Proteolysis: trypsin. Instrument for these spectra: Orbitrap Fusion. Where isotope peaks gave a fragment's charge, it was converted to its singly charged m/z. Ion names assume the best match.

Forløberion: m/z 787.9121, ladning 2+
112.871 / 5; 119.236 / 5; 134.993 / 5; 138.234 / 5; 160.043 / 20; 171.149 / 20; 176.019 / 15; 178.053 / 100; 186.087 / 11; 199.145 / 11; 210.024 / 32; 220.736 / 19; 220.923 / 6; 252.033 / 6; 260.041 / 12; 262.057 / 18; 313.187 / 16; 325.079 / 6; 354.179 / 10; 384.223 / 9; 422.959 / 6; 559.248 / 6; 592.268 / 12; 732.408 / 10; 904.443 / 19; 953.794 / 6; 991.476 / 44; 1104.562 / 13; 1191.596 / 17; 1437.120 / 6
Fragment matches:
y8	732.41
y10	904.44
y11	991.48
y12	1104.56
y13	1191.60
b2	199.15
b3	313.19
b4	384.22
a2	171.15
internal AGG	186.09
Interpretation: VVNASISGDTSAGGLAR
Assignment confidence: 90%
Also possible: n/a
Monoisotopic mass: 1573.8060 Da
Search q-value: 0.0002
Measured neutral mass: 1573.810 Da